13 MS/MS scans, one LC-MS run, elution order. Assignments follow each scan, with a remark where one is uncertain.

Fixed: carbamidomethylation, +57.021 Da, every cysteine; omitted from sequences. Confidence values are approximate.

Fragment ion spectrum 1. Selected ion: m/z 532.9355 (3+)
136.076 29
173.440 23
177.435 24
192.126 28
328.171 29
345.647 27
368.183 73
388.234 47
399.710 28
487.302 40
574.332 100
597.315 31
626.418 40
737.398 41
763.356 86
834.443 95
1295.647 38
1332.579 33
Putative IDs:
- [Acetyl]-NPPEAAIVLCVDEK, probability 0.60
Ions assigned: y6 at 763.356, b8 at 834.443

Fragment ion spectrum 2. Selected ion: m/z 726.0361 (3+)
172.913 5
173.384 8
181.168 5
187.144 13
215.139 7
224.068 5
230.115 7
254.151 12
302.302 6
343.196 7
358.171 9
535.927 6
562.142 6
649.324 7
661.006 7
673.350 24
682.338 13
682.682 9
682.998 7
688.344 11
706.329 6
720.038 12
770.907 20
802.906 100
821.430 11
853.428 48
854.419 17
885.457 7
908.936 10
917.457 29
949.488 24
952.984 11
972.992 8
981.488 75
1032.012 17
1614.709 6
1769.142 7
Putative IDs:
- ITGAQTPNAIM[Oxidation]GYTNRPQAR, probability 0.90
Intensity explained: 72%
Backbone bonds with an ion: 6 of 19
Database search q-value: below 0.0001
Source protein: N,N-dimethylformamidase beta subunit-like C-terminal domain-containing protein (FEAC_25180, A0A0D8FRJ6)
Residues: 88-107
Ions assigned: a2 at 187.144, b2 at 215.139, int(QT) at 230.115, b3-H2O at 254.151, b4 at 343.196, int(TGAQ) at 358.171, y12-H2O++ at 688.344, prec-H2O+++ at 720.038, y14-CH4SO++ at 770.907, y14++ at 802.906, b16++ at 853.428, y16-CH4SO++ at 885.457, y16-NH3++ at 908.936, y16++ at 917.457, y18-CH4SO++ at 949.488, y17++ at 952.984, y18++ at 981.488, y19++ at 1032.012

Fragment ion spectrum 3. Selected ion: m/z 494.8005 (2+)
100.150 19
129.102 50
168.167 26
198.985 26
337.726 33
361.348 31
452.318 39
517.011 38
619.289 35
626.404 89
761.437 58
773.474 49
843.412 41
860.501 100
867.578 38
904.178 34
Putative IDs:
- KSFPLGLAR, probability 0.90
Intensity explained: 34%
Backbone bonds with an ion: 3 of 8
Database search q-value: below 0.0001
Source protein: Short chain dehydrogenase (FEAC_14400, A0A0D8FU45)
Residues: 630-638
Ions assigned: y6 at 626.404, y7 at 773.474, y8 at 860.501

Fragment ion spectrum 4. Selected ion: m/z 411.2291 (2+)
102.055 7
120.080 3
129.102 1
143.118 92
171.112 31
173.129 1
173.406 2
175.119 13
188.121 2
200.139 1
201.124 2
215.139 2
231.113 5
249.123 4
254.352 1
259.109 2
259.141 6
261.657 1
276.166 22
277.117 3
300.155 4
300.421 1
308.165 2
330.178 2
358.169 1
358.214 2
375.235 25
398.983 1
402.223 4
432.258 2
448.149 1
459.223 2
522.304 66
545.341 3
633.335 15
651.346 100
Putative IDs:
- GLEFVTR, probability 0.99
Intensity explained: 93%
Backbone bonds with an ion: 5 of 6
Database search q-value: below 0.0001
Source protein: GDP-mannose 4,6-dehydratase (gmd, A0A0D8FTD5)
Residues: 185-191
Ions assigned: immonium E at 102.055, immonium F at 120.080, a2 at 143.118, b2 at 171.112, int(VT-CO) at 173.129, y1 at 175.119, int(VT) at 201.124, int(EF-CO) at 249.123, int(EF-H2O) at 259.109, y2-NH3 at 259.141, y4++ at 261.657, y2 at 276.166, int(EF) at 277.117, b3 at 300.155, y3 at 375.235, prec-H2O++ at 402.223, y4 at 522.304, y5-H2O at 633.335, y5 at 651.346

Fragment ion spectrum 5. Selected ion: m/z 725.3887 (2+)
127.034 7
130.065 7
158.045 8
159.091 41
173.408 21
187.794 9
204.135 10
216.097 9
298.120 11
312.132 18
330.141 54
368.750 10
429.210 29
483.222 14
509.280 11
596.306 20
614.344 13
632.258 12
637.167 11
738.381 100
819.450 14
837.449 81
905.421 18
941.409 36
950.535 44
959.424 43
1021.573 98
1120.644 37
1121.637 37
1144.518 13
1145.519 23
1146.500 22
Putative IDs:
- NSQVALVGYTNVGK, probability 0.90
Intensity explained: 58%
Backbone bonds with an ion: 6 of 13
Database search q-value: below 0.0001
Source protein: GTPase HflX (hflX, A0A0D8FWB6)
Residues: 201-214
Ions assigned: y2 at 204.135, int(SQ) at 216.097, b3-H2O at 312.132, b3 at 330.141, b4 at 429.210, b5-NH3 at 483.222, b6-NH3 at 596.306, y7 at 738.381, y8 at 837.449, y9 at 950.535, y10 at 1021.573, y11 at 1120.644

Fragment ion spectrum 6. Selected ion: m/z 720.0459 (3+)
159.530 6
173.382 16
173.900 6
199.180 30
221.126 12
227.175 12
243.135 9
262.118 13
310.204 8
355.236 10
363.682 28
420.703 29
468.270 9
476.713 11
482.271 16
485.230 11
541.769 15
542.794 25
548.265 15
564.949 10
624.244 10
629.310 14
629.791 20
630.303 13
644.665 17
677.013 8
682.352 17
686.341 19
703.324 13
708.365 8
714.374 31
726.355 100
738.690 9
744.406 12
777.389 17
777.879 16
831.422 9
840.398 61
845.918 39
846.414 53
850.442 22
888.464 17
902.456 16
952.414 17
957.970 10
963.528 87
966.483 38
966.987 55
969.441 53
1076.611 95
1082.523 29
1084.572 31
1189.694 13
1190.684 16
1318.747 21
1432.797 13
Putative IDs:
- LLGAIHSDGVILENPTSHER, probability 0.99
Intensity explained: 74%
Backbone bonds with an ion: 11 of 19
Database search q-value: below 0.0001
Source protein: IgGFc-binding protein N-terminal domain-containing protein (FEAC_00790, A0A0D8FYY6)
Residues: 45-64
Ions assigned: a2 at 199.180, b2 at 227.175, int(LE) at 243.135, b4 at 355.236, y6++ at 363.682, y7++ at 420.703, y8-NH3++ at 476.713, b10++ at 482.271, y8++ at 485.230, y9++ at 541.769, y5 at 629.310, y19+++ at 682.352, prec-NH3+++ at 714.374, y6 at 726.355, y14++ at 777.389, y7 at 840.398, y15++ at 845.918, y15++ M+1 at 846.414, b17-H2O++ at 850.442, y16++ at 902.456, y8-NH3 at 952.414, y18-NH3++ at 957.970, b10 at 963.528, y18++ at 966.483, y18++ M+1 at 966.987, y8 at 969.441, b11 at 1076.611, y9 at 1082.523, b12 at 1189.694, b13 at 1318.747, b14 at 1432.797

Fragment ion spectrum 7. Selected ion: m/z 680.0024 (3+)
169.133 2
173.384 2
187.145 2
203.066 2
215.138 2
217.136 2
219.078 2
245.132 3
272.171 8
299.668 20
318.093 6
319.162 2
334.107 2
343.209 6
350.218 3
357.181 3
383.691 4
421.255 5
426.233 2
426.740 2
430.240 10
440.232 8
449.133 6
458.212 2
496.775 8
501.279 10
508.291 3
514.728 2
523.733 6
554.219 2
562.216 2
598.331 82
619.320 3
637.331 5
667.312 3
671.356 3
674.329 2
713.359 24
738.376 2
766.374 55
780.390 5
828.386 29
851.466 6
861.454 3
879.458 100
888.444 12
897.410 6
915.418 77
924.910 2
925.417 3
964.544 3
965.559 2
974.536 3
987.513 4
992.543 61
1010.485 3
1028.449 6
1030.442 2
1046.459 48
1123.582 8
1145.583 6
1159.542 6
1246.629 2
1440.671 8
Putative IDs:
- IVHASEEILMSDDPASAPR, probability 0.99
Intensity explained: 91%
Backbone bonds with an ion: 15 of 18
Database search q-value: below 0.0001
Source protein: Phosphate acyltransferase (plsX, A0A0D8FVR4)
Residues: 53-71
Ions assigned: int(SD) at 203.066, int(LM-CO) at 217.136, int(MS) at 219.078, int(LM) at 245.132, y2 at 272.171, y6++ at 299.668, int(SDD) at 318.093, int(MSD) at 334.107, y3 at 343.209, b3 at 350.218, y7++ at 357.181, b7++ at 383.691, b4 at 421.255, y4 at 430.240, b8++ at 440.232, int(MSDD) at 449.133, y9++ at 458.212, b9++ at 496.775, y5 at 501.279, b5 at 508.291, y10-H2O++ at 514.728, y10++ at 523.733, y6 at 598.331, b6-H2O at 619.320, b6 at 637.331, prec-NH3+++ at 674.329, y7 at 713.359, a7 at 738.376, b7 at 766.374, y8 at 828.386, a8 at 851.466, b8-H2O at 861.454, b8 at 879.458, y9-H2O at 897.410, y9 at 915.418, a9 at 964.544, b9-H2O at 974.536, b9 at 992.543, y10-H2O at 1028.449, y10 at 1046.459, b10 at 1123.582, y11 at 1159.542, b13 at 1440.671

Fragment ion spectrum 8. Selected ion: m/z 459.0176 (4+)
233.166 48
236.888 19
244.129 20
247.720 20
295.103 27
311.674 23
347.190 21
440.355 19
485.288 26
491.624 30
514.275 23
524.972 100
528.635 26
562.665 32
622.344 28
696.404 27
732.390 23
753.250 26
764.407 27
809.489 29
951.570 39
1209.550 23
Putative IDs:
- FLTLRPDLLAAHVNPR, probability 0.90
Intensity explained: 47%
Backbone bonds with an ion: 6 of 15
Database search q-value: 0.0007
Source protein: Tyrosine-protein phosphatase (iphP2, A0A0D8FUQ6)
Residues: 244-259
Ions assigned: a2 at 233.166, y5++ at 311.674, y6++ at 347.190, y4 at 485.288, y14+++ at 524.972, y15+++ at 562.665, y5 at 622.344, y7 at 764.407

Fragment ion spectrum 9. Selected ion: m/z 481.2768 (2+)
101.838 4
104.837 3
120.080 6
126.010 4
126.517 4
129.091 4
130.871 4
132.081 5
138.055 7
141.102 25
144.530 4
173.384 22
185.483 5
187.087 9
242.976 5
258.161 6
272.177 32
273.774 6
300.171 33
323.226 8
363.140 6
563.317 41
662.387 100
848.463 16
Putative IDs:
- LWVTSSLR, probability 0.90
Intensity explained: 62%
Backbone bonds with an ion: 3 of 7
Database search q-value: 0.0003
Source protein: Peptidase M20 dimerisation domain-containing protein (FEAC_27960, A0A0D8FQP2)
Residues: 199-206
Ions assigned: a2 at 272.177, b2 at 300.171, y5 at 563.317, y6 at 662.387, y7 at 848.463

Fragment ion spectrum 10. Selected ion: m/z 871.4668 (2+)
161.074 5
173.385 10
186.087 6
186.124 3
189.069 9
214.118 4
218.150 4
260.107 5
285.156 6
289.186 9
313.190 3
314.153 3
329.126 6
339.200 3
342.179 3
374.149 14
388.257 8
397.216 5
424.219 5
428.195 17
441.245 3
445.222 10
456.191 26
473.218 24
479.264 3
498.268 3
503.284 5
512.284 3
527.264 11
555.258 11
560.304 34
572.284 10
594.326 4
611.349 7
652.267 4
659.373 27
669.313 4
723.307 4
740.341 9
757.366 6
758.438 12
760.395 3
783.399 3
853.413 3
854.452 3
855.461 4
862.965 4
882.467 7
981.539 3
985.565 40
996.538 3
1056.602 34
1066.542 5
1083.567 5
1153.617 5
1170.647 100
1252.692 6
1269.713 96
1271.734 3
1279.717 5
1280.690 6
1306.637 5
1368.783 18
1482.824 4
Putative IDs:
- GMANVVNALNVVGDVAAK, probability 0.99
Intensity explained: 80%
Backbone bonds with an ion: 14 of 17
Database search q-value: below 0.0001
Source protein: Ribose-phosphate pyrophosphokinase (prs, A0A0D8FVT9)
Residues: 202-219
Ions assigned: a2 at 161.074, int(AN) at 186.087, int(NV-CO) at 186.124, b2 at 189.069, int(NV) at 214.118, y2 at 218.150, b3 at 260.107, int(ANV) at 285.156, y3 at 289.186, b4 at 374.149, y4 at 388.257, a5 at 445.222, b5-NH3 at 456.191, b5 at 473.218, y5 at 503.284, b6-NH3 at 555.258, y6 at 560.304, b6 at 572.284, y7 at 659.373, b8-NH3 at 740.341, b8 at 757.366, y8 at 758.438, b9-NH3 at 853.413, y9-NH3 at 855.461, y10 at 985.565, y11 at 1056.602, b11-NH3 at 1066.542, b11 at 1083.567, y12-NH3 at 1153.617, y12 at 1170.647, y13-NH3 at 1252.692, y13 at 1269.713, y14 at 1368.783, y15 at 1482.824

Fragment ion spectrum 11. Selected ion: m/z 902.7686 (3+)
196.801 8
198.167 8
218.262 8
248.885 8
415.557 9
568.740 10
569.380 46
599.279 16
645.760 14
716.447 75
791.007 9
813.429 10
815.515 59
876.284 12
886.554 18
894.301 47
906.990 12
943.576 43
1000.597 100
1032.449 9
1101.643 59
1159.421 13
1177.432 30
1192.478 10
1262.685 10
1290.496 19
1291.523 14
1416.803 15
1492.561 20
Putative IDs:
- VSECCEEPWLSDLTGGAVFPLALR, probability 0.90
Intensity explained: 76%
Backbone bonds with an ion: 11 of 23
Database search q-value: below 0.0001
Source protein: Uncharacterized protein (FEAC_14840, A0A0D8FWP8)
Residues: 70-93
Ions assigned: y5 at 569.380, y6 at 716.447, y7 at 815.515, b7-H2O at 876.284, y8 at 886.554, b7 at 894.301, y9 at 943.576, y10 at 1000.597, y11 at 1101.643, b9-H2O at 1159.421, b9 at 1177.432, y14 at 1416.803, b12 at 1492.561

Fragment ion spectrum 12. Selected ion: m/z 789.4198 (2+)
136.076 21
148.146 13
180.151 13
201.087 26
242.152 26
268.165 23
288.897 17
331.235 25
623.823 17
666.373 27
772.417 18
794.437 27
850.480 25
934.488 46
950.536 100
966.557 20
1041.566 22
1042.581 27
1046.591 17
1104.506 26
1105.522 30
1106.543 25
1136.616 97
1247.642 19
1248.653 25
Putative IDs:
- EALQWGVQTYAALK, probability 0.90
Intensity explained: 56%
Backbone bonds with an ion: 6 of 13
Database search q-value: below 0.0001
Source protein: Enolase (eno, A0A0D8FVC8)
Residues: 180-193
Ions assigned: immonium Y at 136.076, b2 at 201.087, int(LQ) at 242.152, y3 at 331.235, y11-H2O++ at 623.823, y6 at 666.373, y7 at 794.437, y9 at 950.536, y10 at 1136.616, y11-NH3 at 1247.642, y11-NH3 M+1 at 1248.653

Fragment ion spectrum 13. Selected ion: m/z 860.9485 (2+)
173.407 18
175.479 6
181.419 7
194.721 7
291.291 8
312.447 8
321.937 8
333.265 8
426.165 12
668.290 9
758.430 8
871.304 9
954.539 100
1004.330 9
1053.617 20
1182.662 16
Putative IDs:
- FYDLEVPVIANVDAR, probability 0.90
Intensity explained: 65%
Backbone bonds with an ion: 5 of 14
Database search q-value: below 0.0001
Source protein: [acyl-carrier-protein] S-malonyltransferase (baeC, A0A0D8FSJ5)
Residues: 214-228
Ions assigned: b3 at 426.165, b5 at 668.290, y7 at 758.430, y9 at 954.539, y10 at 1053.617, y11 at 1182.662

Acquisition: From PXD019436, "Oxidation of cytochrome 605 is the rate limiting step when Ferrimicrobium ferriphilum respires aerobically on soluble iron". Species: Ferrimicrobium acidiphilum DSM 19497. Experimental condition: strain: DSM 19497; material: cells. Proteolytic enzyme: trypsin. Mass spectrometer: Orbitrap Fusion. Fragmentation method: HCD.